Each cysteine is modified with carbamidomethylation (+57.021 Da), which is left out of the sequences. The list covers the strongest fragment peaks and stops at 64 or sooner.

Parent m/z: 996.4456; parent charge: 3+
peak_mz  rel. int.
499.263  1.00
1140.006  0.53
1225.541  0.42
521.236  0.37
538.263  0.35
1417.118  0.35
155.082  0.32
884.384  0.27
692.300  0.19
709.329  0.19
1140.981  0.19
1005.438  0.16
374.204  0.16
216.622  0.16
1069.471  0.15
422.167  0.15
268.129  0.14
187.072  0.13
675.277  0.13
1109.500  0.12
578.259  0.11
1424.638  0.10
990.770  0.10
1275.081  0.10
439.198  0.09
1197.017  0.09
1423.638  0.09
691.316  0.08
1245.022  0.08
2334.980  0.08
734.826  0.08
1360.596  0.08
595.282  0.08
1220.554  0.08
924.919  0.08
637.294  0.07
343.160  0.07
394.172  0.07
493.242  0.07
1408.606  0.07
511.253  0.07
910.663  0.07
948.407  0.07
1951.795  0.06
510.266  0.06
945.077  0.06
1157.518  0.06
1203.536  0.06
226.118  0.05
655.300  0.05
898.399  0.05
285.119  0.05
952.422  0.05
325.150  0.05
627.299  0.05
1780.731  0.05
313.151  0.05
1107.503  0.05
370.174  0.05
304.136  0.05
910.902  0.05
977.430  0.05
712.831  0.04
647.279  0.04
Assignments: 499.26 = y(5), 898.40 = y(9), 1069.47 = y(11), 734.83 = y(15)++, 884.38 = y(18)++, 948.41 = y(20)++, 1005.44 = y(21)++, 1140.01 = y(24)++, 1197.02 = y(25)++, 1225.54 = y(26)++, 1275.08 = y(27)++, 1360.60 = y(29)++, 1417.12 = y(30)++, 155.08 = b(2), 268.13 = b(3), 325.15 = b(4), 439.20 = b(5), 538.26 = b(6), 595.28 = b(7), 709.33 = b(8), 1220.55 = b(14), 1245.02 = b(27)++, 910.90 = y(19)-H2O++, 1408.61 = y(30)-NH3++, 422.17 = b(5)-NH3, 521.24 = b(6)-NH3, 578.26 = b(7)-NH3, 691.32 = b(8)-H2O, 692.30 = b(8)-NH3, 1203.54 = b(14)-NH3, 510.27 = a(6), 990.77 = parent-NH3+++, 187.07 = int GE, 285.12 = int P(+15.99)GN
First choice: GPP(+15.99)GNVGNP(+15.99)GVNGAP(+15.99)GEAGRDGNP(+15.99)GNDGPP(+15.99)GR (0.35)

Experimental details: The sample is from Bos taurus. Recorded for this sample: material: anterior pituitary; time: 21 weeks of age. The protease used was trypsin. These are HCD spectra acquired on Q Exactive HF.